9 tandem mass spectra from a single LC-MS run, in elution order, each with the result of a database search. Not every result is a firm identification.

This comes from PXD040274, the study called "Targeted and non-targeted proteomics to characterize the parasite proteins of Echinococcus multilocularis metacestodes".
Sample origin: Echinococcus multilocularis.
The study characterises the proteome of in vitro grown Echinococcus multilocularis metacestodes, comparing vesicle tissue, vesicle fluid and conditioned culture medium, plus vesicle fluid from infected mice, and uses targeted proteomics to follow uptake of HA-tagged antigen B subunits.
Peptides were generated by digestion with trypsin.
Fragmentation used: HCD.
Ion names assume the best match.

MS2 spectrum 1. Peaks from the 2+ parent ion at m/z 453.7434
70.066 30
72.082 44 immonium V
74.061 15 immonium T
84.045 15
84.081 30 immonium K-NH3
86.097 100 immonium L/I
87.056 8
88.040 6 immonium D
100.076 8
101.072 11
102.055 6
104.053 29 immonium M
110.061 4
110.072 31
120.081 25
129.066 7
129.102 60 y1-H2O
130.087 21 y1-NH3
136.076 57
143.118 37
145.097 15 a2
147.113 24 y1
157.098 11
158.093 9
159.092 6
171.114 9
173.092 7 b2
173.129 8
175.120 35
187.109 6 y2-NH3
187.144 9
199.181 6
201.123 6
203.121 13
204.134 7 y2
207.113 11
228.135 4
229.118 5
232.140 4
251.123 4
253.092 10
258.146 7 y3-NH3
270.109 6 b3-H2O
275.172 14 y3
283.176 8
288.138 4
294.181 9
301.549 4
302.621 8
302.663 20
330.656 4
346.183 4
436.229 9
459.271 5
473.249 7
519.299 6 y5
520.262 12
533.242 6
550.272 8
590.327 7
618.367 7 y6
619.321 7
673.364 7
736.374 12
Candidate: ATDVMLAGK as its M+1 isotope (prob. 90%)
Cleavages seen: 6 of 8; Order taken from the database: A1-T2, M5-L6

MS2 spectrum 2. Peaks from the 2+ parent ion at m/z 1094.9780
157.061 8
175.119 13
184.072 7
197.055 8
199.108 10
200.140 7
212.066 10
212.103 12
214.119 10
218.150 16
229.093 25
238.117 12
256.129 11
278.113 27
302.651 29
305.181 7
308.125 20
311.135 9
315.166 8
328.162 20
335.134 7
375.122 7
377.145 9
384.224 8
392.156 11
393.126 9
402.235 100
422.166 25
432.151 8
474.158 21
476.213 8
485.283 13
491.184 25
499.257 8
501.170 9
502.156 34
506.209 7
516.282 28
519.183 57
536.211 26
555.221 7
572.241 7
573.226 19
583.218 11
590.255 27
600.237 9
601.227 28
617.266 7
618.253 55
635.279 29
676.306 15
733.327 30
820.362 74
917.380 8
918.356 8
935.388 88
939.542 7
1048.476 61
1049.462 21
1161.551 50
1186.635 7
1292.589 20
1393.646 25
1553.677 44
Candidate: unknown
Part of the spectrum fits: SGYNNVC[Carbamidomethyl]TMLIDSGC[Carbamidomethyl]NPSAK, 2+, precursor 1094.48. Ions: 218.150 y2; 305.181 y3; 308.125 b3; 402.235 y4; 422.166 b4; 536.211 b5; 635.279 b6; 676.306 y6; 733.327 y7; 820.362 y8; 935.388 y9; 1048.476 y10; 1161.551 y11; 1292.589 y12; 1393.646 y13; 1553.677 y14

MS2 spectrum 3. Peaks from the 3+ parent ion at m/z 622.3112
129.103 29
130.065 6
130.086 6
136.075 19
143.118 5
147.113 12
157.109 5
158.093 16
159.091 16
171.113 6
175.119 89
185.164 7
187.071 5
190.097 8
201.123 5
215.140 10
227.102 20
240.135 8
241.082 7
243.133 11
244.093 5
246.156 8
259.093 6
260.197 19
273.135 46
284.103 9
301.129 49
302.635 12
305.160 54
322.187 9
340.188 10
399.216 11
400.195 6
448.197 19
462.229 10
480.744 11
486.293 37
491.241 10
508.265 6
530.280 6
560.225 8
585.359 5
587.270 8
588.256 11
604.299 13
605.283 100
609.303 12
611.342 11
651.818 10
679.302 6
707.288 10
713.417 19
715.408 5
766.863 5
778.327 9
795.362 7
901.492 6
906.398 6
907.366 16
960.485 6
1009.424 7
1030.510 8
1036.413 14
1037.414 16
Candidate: no confident match

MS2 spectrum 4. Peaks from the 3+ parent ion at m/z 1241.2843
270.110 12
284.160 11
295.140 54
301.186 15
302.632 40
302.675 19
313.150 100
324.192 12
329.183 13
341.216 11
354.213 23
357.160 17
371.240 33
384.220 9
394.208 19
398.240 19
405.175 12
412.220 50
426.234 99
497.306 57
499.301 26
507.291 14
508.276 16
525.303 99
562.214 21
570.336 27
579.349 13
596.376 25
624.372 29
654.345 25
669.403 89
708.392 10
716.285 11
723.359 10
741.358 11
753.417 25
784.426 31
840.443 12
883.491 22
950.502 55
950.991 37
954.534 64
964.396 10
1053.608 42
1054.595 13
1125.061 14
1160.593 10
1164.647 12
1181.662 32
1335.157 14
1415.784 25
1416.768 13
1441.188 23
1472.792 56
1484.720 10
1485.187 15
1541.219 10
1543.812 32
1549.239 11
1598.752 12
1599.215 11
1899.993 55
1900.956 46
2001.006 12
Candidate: no reliable match

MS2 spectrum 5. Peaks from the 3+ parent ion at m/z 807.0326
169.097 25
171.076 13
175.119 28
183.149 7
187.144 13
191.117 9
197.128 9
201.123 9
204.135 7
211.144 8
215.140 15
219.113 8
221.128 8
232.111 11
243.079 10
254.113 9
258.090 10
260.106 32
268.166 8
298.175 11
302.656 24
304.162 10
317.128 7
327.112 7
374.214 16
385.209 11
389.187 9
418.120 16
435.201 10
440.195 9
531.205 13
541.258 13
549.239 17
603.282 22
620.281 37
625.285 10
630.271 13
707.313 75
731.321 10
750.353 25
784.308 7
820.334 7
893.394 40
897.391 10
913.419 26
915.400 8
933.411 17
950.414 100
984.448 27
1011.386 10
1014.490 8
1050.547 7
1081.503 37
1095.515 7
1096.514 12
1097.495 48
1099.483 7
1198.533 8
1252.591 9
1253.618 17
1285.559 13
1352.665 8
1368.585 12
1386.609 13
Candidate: unidentified
Part of the spectrum fits: MKEIAEAYLGTEVTHAVVTVPAYFNDAQR, 4+, precursor 806.66. Ions: 175.119 y1; 374.214 y3; 389.187 b3; 603.282 y5; 750.353 y6; 913.419 y7; 984.448 y8; 1081.503 y9

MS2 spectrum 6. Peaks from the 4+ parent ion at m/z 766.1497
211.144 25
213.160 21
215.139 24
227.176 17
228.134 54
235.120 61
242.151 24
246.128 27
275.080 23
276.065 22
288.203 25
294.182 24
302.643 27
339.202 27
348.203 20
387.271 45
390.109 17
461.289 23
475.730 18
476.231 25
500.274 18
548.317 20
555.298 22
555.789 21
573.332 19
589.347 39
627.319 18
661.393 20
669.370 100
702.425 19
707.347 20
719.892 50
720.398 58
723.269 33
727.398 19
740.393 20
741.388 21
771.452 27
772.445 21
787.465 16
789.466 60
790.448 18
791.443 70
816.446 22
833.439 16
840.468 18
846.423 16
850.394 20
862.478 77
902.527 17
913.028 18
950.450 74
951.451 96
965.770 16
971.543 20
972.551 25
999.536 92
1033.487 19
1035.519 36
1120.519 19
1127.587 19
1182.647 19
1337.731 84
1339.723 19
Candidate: none found

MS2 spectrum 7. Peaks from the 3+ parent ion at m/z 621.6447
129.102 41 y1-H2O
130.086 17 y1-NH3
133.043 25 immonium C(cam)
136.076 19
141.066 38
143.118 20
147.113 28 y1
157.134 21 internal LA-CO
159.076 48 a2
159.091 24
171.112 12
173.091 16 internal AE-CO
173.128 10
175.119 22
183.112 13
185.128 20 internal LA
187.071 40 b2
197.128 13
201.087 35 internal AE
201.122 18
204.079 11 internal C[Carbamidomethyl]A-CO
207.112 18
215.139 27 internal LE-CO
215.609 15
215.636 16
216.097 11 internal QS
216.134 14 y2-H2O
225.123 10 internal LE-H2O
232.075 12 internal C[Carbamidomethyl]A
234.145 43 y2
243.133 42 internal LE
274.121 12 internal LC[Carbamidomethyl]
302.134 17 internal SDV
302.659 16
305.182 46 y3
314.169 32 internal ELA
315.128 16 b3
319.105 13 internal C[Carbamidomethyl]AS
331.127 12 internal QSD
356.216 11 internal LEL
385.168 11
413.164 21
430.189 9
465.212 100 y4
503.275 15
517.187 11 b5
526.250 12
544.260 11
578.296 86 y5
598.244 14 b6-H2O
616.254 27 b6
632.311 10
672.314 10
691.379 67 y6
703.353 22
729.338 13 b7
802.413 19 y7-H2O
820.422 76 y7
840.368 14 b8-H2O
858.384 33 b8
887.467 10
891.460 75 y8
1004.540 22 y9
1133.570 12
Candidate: GEQSDVLELAELLC[Carbamidomethyl]ASK as its M+1 isotope (prob. 90%)
Cleavages seen: 14 of 16; Order taken from the database: G1-E2, S4-D5

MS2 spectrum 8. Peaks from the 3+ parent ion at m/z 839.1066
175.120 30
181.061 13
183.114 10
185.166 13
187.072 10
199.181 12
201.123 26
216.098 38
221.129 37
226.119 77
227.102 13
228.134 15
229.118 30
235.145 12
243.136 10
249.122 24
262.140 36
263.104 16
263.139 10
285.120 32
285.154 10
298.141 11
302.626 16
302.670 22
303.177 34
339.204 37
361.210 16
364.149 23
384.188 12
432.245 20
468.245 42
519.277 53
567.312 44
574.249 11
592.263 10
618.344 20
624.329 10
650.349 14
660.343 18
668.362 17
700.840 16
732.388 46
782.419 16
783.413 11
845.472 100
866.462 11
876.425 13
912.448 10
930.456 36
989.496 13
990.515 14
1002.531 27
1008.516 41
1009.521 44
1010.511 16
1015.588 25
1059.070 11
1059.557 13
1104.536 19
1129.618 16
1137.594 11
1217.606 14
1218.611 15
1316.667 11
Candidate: none found
Part of the spectrum fits: GVPQIEVTFDIDANGILNVSAVDK, 3+, precursor 838.77. Ions: 262.140 y2; 361.210 y3; 432.245 y4; 519.277 y5; 618.344 y6; 732.388 y7; 845.472 y8; 1129.618 y11

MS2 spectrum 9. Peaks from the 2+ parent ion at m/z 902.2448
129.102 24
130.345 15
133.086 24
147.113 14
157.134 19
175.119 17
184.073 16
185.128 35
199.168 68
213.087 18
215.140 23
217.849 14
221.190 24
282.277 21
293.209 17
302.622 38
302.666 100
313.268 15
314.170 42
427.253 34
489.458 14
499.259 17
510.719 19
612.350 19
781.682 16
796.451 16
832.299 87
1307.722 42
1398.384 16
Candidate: no peptide assigned